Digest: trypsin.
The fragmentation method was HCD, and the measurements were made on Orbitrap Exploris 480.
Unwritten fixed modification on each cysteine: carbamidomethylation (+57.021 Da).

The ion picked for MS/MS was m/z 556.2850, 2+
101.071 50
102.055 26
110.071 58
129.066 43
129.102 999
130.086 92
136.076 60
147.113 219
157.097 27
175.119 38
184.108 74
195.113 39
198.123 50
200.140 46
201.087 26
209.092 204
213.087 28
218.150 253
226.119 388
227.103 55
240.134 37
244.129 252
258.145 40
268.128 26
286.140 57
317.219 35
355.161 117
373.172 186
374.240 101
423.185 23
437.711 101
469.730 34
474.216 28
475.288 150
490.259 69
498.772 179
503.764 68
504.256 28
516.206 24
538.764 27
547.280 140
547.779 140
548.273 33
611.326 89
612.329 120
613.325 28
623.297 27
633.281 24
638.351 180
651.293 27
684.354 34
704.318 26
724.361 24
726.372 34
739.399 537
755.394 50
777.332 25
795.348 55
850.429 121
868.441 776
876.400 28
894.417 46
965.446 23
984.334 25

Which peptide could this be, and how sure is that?
1) DKETYTGVAK (almost certain)

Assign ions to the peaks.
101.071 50 n/a
102.055 26 immonium E
110.071 58 n/a
129.066 43 n/a
129.102 999 y1-H2O
130.086 92 y1-NH3
136.076 60 immonium Y
147.113 219 y1
157.097 27 GV internal
175.119 38 n/a
184.108 74 n/a
195.113 39 n/a
198.123 50 n/a
200.140 46 y2-H2O
201.087 26 n/a
209.092 204 n/a
213.087 28 n/a
218.150 253 y2
226.119 388 b2-H2O
227.103 55 b2-NH3
240.134 37 KE-H2O internal
244.129 252 b2
258.145 40 KE internal
268.128 26 n/a
286.140 57 n/a
317.219 35 y3
355.161 117 b3-H2O
373.172 186 b3
374.240 101 y4
423.185 23 TYTG internal
437.711 101 n/a
469.730 34 n/a
474.216 28 b4
475.288 150 y5
490.259 69 y9-NH3++
498.772 179 y9++
503.764 68 n/a
504.256 28 n/a
516.206 24 n/a
538.764 27 n/a
547.280 140 p-H2O++
547.779 140 p-H2O++ M+1
548.273 33 n/a
611.326 89 n/a
612.329 120 n/a
613.325 28 n/a
623.297 27 n/a
633.281 24 n/a
638.351 180 y6
651.293 27 n/a
684.354 34 n/a
704.318 26 n/a
724.361 24 n/a
726.372 34 n/a
739.399 537 y7
755.394 50 n/a
777.332 25 n/a
795.348 55 b7
850.429 121 y8-H2O
868.441 776 y8
876.400 28 n/a
894.417 46 b8
965.446 23 n/a
984.334 25 n/a

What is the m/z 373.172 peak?
The peak at m/z 373.172 is the ion b3, which here means the first 3 residues (DKE), charge 1+.